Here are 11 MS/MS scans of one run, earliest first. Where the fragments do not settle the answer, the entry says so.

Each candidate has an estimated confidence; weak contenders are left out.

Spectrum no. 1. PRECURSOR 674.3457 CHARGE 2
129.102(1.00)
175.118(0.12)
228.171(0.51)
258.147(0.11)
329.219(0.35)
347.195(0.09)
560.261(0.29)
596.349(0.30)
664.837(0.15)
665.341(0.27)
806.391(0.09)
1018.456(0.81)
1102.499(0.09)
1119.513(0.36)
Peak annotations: y3 at 347.195 | y7 at 806.391 | y9 at 1018.456 | y10 at 1119.513 | y10^2+ at 560.261 | b2 at 228.171 | b3 at 329.219 | y1-H2O at 129.102 | y2-H2O at 258.147 | y10-NH3 at 1102.499 | p-H2O^2+ at 664.837 | p-NH3^2+ at 665.341
ID: VKTPDEKSDAEK isolated at M+1
Probability: 0.90
Next best: none
Measured neutral mass: 1346.677 Da (M+1 peak)

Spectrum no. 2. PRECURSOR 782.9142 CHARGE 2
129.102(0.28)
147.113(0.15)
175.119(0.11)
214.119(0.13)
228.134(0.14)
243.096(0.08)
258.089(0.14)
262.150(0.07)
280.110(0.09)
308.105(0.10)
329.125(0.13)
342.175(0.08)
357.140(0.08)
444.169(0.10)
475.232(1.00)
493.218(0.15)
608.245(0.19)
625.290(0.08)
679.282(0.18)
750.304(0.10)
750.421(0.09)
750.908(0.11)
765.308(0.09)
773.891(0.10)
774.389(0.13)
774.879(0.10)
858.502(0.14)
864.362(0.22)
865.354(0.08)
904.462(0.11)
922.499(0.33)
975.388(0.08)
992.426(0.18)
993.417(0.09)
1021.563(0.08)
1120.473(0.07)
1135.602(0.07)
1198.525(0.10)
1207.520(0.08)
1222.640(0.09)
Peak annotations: y1 at 147.113 | y9 at 922.499 | y10 at 1021.563 | y11 at 1135.602 | y12 at 1222.640 | b2 at 228.134 | b3 at 342.175 | y1-H2O at 129.102 | y9-CH4SO at 858.502 | b6-NH3 at 625.290 | p-NH3^2+ at 773.891 | p-NH3^2+ iso1 at 774.389
ID: INNSNVGGM(ox)SSVLKK isolated at M+1
Probability: 0.90
Next best: none
Measured neutral mass: 1563.814 Da (M+1 peak)

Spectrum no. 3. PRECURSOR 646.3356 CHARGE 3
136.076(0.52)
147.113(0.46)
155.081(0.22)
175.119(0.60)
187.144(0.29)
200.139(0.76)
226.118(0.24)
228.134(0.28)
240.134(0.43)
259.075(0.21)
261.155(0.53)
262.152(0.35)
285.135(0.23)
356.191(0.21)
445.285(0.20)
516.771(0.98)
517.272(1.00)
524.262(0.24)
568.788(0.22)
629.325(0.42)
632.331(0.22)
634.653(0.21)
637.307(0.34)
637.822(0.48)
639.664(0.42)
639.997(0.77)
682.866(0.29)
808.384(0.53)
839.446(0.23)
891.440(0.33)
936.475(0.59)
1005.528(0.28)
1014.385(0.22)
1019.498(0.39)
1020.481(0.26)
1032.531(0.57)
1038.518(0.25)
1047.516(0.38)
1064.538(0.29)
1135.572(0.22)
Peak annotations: y1 at 175.119 | y5 at 632.331 | y11^2+ at 682.866 | y14^2+ at 839.446 | p-H2O^3+ at 639.664 | p-NH3^3+ at 639.997 | Y immonium at 136.076
ID: QEEAIKAQYNKENTIR isolated at M+2
Probability: 0.40
Next best: Q(deam)EEAIKAQYNKENTIR isolated at M+1 (confidence 0.05); something else (confidence 0.55)
A deamidated peptide is hard to tell from a heavier isotope of the unmodified one.
Measured neutral mass: 1935.985 Da (M+2 peak)

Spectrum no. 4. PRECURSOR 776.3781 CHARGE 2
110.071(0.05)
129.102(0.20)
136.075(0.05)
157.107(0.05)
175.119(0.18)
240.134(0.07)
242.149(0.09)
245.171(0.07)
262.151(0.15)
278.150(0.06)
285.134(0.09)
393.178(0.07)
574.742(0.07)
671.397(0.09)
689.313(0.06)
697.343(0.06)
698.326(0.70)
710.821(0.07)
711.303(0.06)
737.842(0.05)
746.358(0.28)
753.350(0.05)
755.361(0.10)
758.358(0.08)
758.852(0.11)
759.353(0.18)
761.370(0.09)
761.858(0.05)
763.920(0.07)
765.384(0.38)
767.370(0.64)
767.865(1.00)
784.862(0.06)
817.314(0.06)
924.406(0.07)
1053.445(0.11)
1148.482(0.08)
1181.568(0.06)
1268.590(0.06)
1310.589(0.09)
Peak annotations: no assignments
ID: no peptide assigned
Measured neutral mass: 1550.742 Da

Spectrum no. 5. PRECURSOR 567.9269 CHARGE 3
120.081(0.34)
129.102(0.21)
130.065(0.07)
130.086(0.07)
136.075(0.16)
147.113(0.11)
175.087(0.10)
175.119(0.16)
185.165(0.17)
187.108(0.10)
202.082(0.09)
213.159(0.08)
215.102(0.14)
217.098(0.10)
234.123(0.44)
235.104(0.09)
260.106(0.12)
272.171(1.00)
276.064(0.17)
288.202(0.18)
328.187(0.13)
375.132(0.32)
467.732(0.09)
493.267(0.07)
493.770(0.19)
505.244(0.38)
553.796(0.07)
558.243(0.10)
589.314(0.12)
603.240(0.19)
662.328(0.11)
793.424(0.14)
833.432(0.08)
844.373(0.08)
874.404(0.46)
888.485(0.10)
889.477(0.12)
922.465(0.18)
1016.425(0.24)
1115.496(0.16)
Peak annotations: y1 at 147.113 | y4 at 505.244 | y6 at 844.373 | y8 at 1016.425 | y9 at 1115.496 | y9^2+ at 558.243 | b2 at 260.106 | b3 at 375.132 | y1-H2O at 129.102 | y1-NH3 at 130.086 | internal DVI at 328.187
ID: VC(cam)DVIVGDW(ox)HPC(cam)TK
Probability: 0.70
Next best: something else (confidence 0.30)
Measured neutral mass: 1700.759 Da

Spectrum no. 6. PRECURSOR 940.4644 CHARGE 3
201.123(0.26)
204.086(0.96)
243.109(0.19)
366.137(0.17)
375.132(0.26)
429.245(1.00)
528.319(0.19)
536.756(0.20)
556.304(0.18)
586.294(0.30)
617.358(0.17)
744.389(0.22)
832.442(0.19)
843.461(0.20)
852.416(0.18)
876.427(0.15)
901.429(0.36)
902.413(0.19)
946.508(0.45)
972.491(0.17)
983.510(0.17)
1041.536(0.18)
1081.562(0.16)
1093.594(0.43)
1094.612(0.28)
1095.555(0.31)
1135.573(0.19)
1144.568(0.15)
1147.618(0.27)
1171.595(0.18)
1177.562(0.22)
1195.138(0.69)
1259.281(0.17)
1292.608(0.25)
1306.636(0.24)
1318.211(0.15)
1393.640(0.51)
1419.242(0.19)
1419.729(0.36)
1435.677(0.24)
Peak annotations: y4 at 429.245 | y5 at 528.319 | y7 at 744.389 | y8 at 843.461 | y9 at 972.491 | y10 at 1135.573 | y13 at 1435.677 | y21^2+ at 1144.568 | b7 at 901.429 | b9^2+ at 536.756 | b10 at 1171.595 | b10^2+ at 586.294
ID: C(cam)LKEEIQGNVLVNGEYEVSEVPGQK isolated at M+1
Probability: 0.45
Next best: C(cam)LKEEIQGNVLVN(deam)GEYEVSEVPGQK (confidence 0.45)
A deamidated peptide is hard to tell from a heavier isotope of the unmodified one.
Measured neutral mass: 2818.371 Da (M+1 peak)

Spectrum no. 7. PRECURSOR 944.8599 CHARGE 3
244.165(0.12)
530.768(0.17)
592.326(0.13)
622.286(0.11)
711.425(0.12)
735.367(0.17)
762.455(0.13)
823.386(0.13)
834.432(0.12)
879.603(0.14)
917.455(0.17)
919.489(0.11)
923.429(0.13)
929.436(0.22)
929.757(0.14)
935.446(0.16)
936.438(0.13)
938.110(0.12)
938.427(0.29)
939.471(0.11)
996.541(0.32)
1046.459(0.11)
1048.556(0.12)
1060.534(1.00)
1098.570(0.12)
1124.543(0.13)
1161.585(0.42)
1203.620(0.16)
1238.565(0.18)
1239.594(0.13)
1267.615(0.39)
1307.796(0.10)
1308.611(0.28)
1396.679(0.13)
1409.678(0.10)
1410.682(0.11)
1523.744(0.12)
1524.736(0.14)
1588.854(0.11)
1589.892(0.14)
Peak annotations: y5 at 622.286 | y6 at 735.367 | y7 at 834.432 | y9 at 1060.534 | y9^2+ at 530.768 | y10 at 1161.585 | y12 at 1409.678 | y13 at 1523.744 | b8 at 879.603 | b14 at 1307.796 | b15^2+ at 711.425 | y12 iso1 at 1410.682 | y13 iso1 at 1524.736
ID: KVKPSILIGASAAANTFTPEVLQEM(ox)AK isolated at M+2
Probability: 0.90
Next best: none
Measured neutral mass: 2831.558 Da (M+2 peak)

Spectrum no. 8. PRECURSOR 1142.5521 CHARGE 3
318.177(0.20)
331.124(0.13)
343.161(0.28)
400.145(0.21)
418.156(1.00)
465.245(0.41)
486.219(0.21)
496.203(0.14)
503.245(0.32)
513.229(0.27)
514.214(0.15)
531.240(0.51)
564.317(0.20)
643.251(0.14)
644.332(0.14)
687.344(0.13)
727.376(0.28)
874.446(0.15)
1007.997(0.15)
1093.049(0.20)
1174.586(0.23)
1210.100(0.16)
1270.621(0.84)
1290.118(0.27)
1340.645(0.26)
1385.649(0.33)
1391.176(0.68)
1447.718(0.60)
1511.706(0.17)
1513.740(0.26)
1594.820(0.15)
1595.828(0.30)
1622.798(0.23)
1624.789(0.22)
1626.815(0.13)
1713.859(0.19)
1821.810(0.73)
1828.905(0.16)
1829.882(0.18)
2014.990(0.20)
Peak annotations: y3 at 318.177 | y4 at 465.245 | y5 at 564.317 | y6 at 727.376 | y7 at 874.446 | y11 at 1270.621 | y12 at 1385.649 | y13 at 1513.740 | y14 at 1626.815 | y15 at 1713.859 | y16 at 1828.905 | y18 at 2014.990 | y18^2+ at 1007.997 | y20^2+ at 1093.049 | y21^2+ at 1174.586 | y22^2+ at 1210.100 | y23^2+ at 1290.118 | y24^2+ at 1340.645 | y25^2+ at 1391.176 | y26^2+ at 1447.718 | b4 at 418.156 | b5 at 531.240 | b6 at 644.332 | b4-H2O at 400.145 | b5-H2O at 513.229 | b5-NH3 at 514.214 | a5 at 503.245 | internal TND at 331.124 | internal NDI at 343.161
ID: STNDIITTC(cam)AYGISVDSLKDPNNAFYVFGNK isolated at M+1
Probability: 0.99
Next best: none
Measured neutral mass: 3424.634 Da (M+1 peak)

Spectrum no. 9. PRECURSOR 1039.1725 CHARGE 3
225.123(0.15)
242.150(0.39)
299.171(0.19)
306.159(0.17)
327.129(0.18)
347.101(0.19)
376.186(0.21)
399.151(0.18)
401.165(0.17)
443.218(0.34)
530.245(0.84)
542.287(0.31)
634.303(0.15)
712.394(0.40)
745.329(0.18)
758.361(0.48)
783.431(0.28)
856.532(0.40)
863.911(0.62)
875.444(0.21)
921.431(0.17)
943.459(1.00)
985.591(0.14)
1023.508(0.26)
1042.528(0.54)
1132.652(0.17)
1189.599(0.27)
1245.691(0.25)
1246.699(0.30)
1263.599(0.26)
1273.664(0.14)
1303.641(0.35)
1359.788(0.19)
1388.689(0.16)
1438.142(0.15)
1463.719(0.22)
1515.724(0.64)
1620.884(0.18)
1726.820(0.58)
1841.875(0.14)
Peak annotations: y2 at 306.159 | y3 at 443.218 | y4 at 542.287 | y6 at 712.394 | y7 at 783.431 | y8 at 943.459 | y9 at 1042.528 | y10 at 1189.599 | y11 at 1303.641 | y13 at 1515.724 | y13^2+ at 758.361 | y15 at 1726.820 | y15^2+ at 863.911 | y16^2+ at 921.431 | b2 at 242.150 | b3 at 299.171 | b6 at 634.303 | b8 at 875.444 | b12 at 1273.664 | b13 at 1388.689 | b2-NH3 at 225.123 | b7-NH3 at 745.329 | internal DPN at 327.129 | internal DGID at 401.165
ID: LQGFGMQLLDGIDPNPDNFVC(cam)AGIVHMR isolated at M+1
Probability: 0.99
Next best: none
Measured neutral mass: 3114.496 Da (M+1 peak)

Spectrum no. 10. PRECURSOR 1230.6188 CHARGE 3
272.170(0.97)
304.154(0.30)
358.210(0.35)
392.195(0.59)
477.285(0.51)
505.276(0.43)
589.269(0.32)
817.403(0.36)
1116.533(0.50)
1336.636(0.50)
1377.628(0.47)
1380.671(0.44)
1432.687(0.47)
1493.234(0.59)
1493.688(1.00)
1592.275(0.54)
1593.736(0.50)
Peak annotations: y5 at 589.269 | y7 at 817.403 | y10 at 1116.533 | y24^2+ at 1336.636 | y27^2+ at 1493.234 | y29^2+ at 1592.275 | b3 at 358.210 | b4 at 505.276 | a4 at 477.285 | internal PFF at 392.195
ID: IPFFPTPESPGN(deam)PIYVAYHQMAIALDIDC(cam)PQGK isolated at M+2
Probability: 0.40
Next best: IPFFPTPESPGNPIYVAYHQ(deam)MAIALDIDC(cam)PQGK isolated at M+2 (confidence 0.15); something else (confidence 0.45)
Measured neutral mass: 3688.835 Da (M+2 peak)

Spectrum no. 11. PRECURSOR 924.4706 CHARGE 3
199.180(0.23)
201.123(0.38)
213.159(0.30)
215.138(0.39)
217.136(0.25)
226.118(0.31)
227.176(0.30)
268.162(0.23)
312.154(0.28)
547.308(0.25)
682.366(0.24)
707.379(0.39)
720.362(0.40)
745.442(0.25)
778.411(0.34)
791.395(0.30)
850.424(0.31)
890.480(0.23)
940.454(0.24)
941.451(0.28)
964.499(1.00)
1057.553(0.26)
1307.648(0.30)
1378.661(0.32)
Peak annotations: y6 at 707.379 | y7 at 778.411 | y8 at 964.499 | y11 at 1307.648 | y12 at 1378.661 | b7 at 682.366 | b9 at 940.454 | b9 iso1 at 941.451
ID: GGHFAVLEEPQLLADDIWASVQAFR isolated at M+2
Probability: 0.80
Next best: GGHFAVLEEPQ(deam)LLADDIWASVQAFR isolated at M+1 (confidence 0.10)
A deamidated peptide is hard to tell from a heavier isotope of the unmodified one.
Measured neutral mass: 2770.390 Da (M+2 peak)

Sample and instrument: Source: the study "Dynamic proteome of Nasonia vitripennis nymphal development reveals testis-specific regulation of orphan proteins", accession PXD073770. organism=Nasonia vitripennis. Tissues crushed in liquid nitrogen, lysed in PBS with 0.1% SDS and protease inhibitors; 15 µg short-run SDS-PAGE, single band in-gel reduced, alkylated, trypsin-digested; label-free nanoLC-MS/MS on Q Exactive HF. Peptides were produced with trypsin as the protease. Measurements were performed with Q Exactive HF as the instrument.